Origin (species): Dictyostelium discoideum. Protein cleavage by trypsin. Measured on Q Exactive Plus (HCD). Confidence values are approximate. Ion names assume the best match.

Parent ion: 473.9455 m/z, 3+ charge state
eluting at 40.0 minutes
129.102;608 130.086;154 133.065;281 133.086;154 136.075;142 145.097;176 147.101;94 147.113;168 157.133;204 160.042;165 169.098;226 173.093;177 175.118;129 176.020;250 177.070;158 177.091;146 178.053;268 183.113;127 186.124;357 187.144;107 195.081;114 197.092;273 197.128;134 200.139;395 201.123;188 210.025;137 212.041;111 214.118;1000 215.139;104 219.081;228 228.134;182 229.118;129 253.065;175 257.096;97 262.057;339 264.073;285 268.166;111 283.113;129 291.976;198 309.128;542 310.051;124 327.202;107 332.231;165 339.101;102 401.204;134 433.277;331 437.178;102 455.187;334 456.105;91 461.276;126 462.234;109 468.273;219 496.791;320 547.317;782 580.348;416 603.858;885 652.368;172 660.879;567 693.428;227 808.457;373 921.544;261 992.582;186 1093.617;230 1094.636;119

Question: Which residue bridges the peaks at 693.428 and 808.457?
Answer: The spacing of 115.029 matches aspartate (D), whose residue mass is 115.027.

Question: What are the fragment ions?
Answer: 129.102 [y1-H2O], 130.086 [y1-NH3], 145.097 [int TA-CO], 147.113 [y1], 173.093 [int TA], 186.124 [a2], 187.144 [int IT-CO], 197.092 [b2-NH3], 197.128 [int IT-H2O], 200.139 [int NI-CO], 201.123 [int ID-CO], 214.118 [b2], 215.139 [int IT], 228.134 [int NI], 229.118 [int ID], 327.202 [b3], 332.231 [y3], 401.204 [int TAID], 433.277 [y4], 461.276 [y8^2], 468.273 [precursor-NH3^3], 496.791 [y9^2], 547.317 [y10^2], 580.348 [y5], 603.858 [y11^2], 652.368 [y12-NH3^2], 660.879 [y12^2], 693.428 [y6], 808.457 [y7], 921.544 [y8], 992.582 [y9], 1093.617 [y10]

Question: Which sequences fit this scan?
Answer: VNITAIDIFTGKK [0.99]